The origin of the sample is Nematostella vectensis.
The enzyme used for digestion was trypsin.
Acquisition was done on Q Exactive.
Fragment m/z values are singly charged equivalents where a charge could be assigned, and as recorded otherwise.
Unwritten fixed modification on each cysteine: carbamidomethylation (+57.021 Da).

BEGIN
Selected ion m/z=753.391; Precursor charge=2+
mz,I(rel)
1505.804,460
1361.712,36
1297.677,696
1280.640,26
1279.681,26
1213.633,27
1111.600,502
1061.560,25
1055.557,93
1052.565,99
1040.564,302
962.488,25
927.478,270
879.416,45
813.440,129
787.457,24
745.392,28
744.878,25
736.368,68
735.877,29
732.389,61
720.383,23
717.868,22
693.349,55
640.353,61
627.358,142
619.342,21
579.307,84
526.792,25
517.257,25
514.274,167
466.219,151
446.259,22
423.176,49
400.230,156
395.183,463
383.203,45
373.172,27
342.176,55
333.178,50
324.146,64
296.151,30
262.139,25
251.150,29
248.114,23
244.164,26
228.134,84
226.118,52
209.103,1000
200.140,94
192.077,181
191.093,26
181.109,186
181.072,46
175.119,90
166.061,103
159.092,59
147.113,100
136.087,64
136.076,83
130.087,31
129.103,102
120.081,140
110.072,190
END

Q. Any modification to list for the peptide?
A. No, none to report.

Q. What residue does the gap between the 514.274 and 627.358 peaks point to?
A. The gap is 113.084, which matches leucine or isoleucine (L/I), residue mass 113.084.

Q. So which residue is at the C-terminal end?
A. Arginine, written R.

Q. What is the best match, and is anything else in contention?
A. AHWALNWINPQR
Certainty: 0.99

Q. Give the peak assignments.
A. 110.072 (immonium H); 159.092 (immonium W); 175.119 (y1); 181.109 (a2); 191.093 (b2-H2O); 200.140 (internal LN-CO); 209.103 (b2); 226.118 (internal PQ); 228.134 (internal LN); 296.151 (internal HW-CO); 324.146 (internal HW); 383.203 (y3-NH3); 395.183 (b3); 400.230 (y3); 466.219 (b4); 514.274 (y4); 579.307 (b5); 627.358 (y5); 693.349 (b6); 717.868 (y11²⁺); 744.878 (parent-NH3²⁺); 813.440 (y6); 927.478 (y7); 1040.564 (y8); 1111.600 (y9); 1297.677 (y10)

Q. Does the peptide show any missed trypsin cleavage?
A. The peptide contains none.

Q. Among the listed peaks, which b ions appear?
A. b2, b3, b4, b5 and b6.